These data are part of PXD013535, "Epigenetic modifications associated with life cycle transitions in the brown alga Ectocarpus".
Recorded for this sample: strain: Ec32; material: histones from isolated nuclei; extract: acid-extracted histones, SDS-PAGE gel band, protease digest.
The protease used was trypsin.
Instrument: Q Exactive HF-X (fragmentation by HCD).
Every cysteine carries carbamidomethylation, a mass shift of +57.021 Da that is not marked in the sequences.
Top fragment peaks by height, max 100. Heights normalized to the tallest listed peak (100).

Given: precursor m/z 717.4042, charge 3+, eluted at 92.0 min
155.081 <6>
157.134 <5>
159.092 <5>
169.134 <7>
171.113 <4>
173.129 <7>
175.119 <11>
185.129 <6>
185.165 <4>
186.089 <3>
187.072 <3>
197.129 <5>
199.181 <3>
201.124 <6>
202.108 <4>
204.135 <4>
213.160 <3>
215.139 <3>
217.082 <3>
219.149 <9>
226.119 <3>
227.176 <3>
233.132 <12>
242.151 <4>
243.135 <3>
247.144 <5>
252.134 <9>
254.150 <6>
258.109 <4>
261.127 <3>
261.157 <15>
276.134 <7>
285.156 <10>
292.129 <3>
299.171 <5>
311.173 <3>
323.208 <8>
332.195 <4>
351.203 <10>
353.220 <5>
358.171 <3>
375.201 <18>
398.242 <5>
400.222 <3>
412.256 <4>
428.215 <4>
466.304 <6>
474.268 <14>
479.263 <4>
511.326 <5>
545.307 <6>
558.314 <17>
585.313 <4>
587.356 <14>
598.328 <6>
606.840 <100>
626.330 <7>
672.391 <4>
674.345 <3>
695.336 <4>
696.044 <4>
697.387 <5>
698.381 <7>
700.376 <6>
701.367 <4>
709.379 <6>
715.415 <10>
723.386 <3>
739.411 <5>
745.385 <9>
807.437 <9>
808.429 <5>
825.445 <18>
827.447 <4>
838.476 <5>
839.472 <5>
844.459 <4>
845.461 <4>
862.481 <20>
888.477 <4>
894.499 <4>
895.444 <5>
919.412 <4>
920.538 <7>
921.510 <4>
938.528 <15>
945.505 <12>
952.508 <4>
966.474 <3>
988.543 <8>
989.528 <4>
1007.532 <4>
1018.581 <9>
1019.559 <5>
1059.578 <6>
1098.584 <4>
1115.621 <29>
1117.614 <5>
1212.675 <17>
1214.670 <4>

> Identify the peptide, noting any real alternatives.
VGQLLGEAGLPPGVFQIVNGGK (99%)

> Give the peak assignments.
606.840,y12++
1115.621,y11
862.481,y8
825.445,b9
375.201,y4
1212.675,y12
558.314,y11++
938.528,b10
261.157,y3
587.356,y6
474.268,y5
715.415,y7
351.203,int. PPGV
285.156,b3
1018.581,y10
219.149,int. VF-CO
807.437,b9-H2O
252.134,int. PPG
988.543,y20-H2O++
276.134,int. FQ
698.381,y7-NH3
626.330,int. PPGVFQ
920.538,b10-H2O
155.081,int. PG
254.150,int. PGV
598.328,y12-NH3++
808.429,b9-NH3
511.326,b5
299.171,int. GQL
247.144,int. VF
398.242,b4
697.387,b7
845.461,y8-NH3
185.165,int. IV-CO
258.109,int. GEA
242.151,int. QL
1098.584,y11-NH3
921.510,b10-NH3
412.256,int. GQLL
204.135,y2
171.113,int. LG
186.089,int. GQ
358.171,y4-NH3
199.181,int. LL-CO
213.160,int. IV
227.176,int. LL
187.072,int. GE

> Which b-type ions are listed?
b3, b4, b5, b7, b9 and b10.

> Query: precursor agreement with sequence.
The theoretical m/z is 717.4038, which gives an error of +0.6 ppm.